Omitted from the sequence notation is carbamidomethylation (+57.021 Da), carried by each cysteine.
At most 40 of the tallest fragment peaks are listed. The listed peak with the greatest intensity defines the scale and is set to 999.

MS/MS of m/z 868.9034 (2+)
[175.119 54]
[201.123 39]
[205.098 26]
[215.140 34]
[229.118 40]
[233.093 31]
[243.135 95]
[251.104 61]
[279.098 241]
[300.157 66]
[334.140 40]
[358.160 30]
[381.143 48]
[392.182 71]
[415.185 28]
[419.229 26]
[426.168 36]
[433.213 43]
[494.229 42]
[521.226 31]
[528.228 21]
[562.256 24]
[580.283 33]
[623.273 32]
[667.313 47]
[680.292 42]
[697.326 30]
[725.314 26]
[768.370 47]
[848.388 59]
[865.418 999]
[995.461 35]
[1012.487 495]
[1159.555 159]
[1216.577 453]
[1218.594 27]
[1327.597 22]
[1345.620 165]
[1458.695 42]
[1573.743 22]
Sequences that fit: {"YDLEGFFPTSNQYR": 0.99}
Elemental formula: C80H109N19O25
Theoretical neutral mass: 1735.7842 Da
Explained intensity: 91%
Backbone bonds with an ion: 11 of 13
Stretches of unproven order: N11-Y13
Fragment annotation:
[175.119 54] <y1+>
[201.123 39] <internal-DL-CO>
[205.098 26] <internal-GF>
[215.140 34] <internal-LE-CO>
[229.118 40] <internal-DL>
[233.093 31] <?>
[243.135 95] <internal-LE>
[251.104 61] <a2+>
[279.098 241] <b2+>
[300.157 66] <internal-LEG>
[334.140 40] <internal-EGF>
[358.160 30] <internal-DLE>
[381.143 48] <?>
[392.182 71] <b3+>
[415.185 28] <internal-DLEG>
[419.229 26] <?>
[426.168 36] <?>
[433.213 43] <y7++>
[494.229 42] <?>
[521.226 31] <b4+>
[528.228 21] <?>
[562.256 24] <?>
[580.283 33] <y4+>
[623.273 32] <?>
[667.313 47] <y5+>
[680.292 42] <?>
[697.326 30] <a6+>
[725.314 26] <b6+>
[768.370 47] <y6+>
[848.388 59] <y7-NH3+>
[865.418 999] <y7+>
[995.461 35] <y8-NH3+>
[1012.487 495] <y8+>
[1159.555 159] <y9+>
[1216.577 453] <y10+>
[1218.594 27] <?>
[1327.597 22] <y11-H2O+>
[1345.620 165] <y11+>
[1458.695 42] <y12+>
[1573.743 22] <y13+>

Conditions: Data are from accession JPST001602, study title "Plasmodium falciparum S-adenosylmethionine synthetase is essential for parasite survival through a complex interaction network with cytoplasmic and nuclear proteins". Digestion was done with trypsin. Ions fragmented via HCD.